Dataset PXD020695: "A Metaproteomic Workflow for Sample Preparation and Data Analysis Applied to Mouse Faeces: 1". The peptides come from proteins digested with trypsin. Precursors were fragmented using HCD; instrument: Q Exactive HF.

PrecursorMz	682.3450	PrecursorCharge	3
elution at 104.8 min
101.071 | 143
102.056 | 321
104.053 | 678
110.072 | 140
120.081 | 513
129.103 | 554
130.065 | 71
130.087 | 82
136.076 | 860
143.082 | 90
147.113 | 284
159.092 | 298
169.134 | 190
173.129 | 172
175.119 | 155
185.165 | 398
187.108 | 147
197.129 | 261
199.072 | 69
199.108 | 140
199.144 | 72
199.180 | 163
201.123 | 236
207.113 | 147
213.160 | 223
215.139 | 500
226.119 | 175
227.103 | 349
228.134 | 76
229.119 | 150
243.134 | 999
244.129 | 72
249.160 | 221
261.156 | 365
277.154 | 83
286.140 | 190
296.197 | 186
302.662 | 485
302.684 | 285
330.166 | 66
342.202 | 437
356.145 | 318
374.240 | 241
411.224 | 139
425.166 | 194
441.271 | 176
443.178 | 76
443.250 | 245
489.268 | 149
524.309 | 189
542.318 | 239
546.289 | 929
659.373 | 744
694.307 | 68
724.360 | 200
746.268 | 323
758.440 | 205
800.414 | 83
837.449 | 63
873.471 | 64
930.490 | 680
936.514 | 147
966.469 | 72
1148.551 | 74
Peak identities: 147.113 -> y(1); 261.156 -> y(2); 374.240 -> y(3); 489.268 -> y(4); 546.289 -> y(5); 659.373 -> y(6); 758.440 -> y(7); 873.471 -> y(8); 930.490 -> y(9); 966.469 -> y(18)^2; 243.134 -> b(2); 342.202 -> b(3); 441.271 -> b(4); 542.318 -> b(5); 129.103 -> y(1)-H2O; 130.087 -> y(1)-NH3; 244.129 -> y(2)-NH3; 524.309 -> b(5)-H2O; 215.139 -> a(2); 173.129 -> internal VT-CO; 185.165 -> internal VI-CO; 199.108 -> internal TP; 199.144 -> internal VV; 201.123 -> internal VT; 213.160 -> internal VI; 227.103 -> internal PE; 228.134 -> internal LN; 229.119 -> internal EV; 286.140 -> internal IGD; 356.145 -> internal PEE; 443.178 -> internal PEES; 102.056 -> imm E; 104.053 -> imm M
First choice: LEVVTPEESMGDVIGDLNK, 99%
Mods: none
Elemental formula: C87H145N21O33S
Precursor error: +4.8 ppm
Backbone bonds with an ion: 14 of 18
Neutral mass: 2044.013 Da